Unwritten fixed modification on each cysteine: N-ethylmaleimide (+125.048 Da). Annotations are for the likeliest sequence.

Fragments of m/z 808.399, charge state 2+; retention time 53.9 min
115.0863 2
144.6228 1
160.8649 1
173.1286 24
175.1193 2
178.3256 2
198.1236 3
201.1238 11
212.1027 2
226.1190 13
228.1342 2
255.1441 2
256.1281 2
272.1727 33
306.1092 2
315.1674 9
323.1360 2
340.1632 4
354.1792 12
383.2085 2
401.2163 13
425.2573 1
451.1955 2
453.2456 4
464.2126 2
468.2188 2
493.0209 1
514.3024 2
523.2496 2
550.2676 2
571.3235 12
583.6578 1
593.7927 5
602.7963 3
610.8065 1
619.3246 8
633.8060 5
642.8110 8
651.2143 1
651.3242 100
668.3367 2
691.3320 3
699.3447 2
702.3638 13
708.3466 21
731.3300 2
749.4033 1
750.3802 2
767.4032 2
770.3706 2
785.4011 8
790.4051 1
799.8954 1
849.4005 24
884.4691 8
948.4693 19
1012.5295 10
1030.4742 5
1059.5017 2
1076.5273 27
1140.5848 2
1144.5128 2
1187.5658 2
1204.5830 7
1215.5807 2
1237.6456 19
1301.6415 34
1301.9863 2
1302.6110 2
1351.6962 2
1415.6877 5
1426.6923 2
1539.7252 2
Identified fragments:
175.1193 y1+
272.1727 y2+
401.2163 y3+
514.3024 y4+
571.3235 y5+
702.3638 y6+
849.4005 y7+
948.4693 y8+
1076.5273 y9+
1204.5830 y10+
602.7963 y10++
1301.6415 y11+
651.3242 y11++
1415.6877 y12+
708.3466 y12++
201.1238 b2+
315.1674 b3+
668.3367 b6+
767.4032 b7+
1215.5807 b11+
255.1441 y2-NH3+
383.2085 y3-H2O+
785.4011 y7-CH4SO+
884.4691 y8-CH4SO+
1012.5295 y9-CH4SO+
1059.5017 y9-NH3+
1140.5848 y10-CH4SO+
1187.5658 y10-NH3+
593.7927 y10-H2O++
1237.6456 y11-CH4SO+
619.3246 y11-CH4SO++
642.8110 y11-NH3++
699.3447 y12-H2O++
523.2496 b5-NH3+
749.4033 b7-H2O+
750.3802 b7-NH3+
173.1286 a2+
799.8954 prec-NH3++
198.1236 int(PQ-CO)
212.1027 int(NP)
226.1190 int(PQ)
228.1342 int(IN)
340.1632 int(NPQ)
354.1792 int(PQQ)
453.2456 int(INPQ)
468.2188 int(NPQQ)
731.3300 int(PQQVM(+15.99)M)
Putative peptide: SINPQQVM(+15.99)MGIEPR [0.95]
Mods: oxidation on M8; Formula: C67H114N20O22S2; Theoretical neutral mass: 1614.7858 Da; Matched intensity: 90%; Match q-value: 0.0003; Neutral mass: 1614.783 Da; Order not shown by the fragments: S1-I2

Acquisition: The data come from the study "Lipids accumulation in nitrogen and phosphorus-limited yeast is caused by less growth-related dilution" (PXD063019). Organisms in this study: Yarrowia lipolytica and Rhodotorula toruloides. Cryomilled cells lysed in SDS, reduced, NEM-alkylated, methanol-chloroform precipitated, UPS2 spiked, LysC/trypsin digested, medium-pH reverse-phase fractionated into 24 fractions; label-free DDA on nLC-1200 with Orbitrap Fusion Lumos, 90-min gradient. Sample conditions: strain: IFO0880; material: cells; method: label-free data-dependent acquisition, Orbitrap Fusion Lumos. Digestion protease: trypsin. The method of fragmentation was HCD.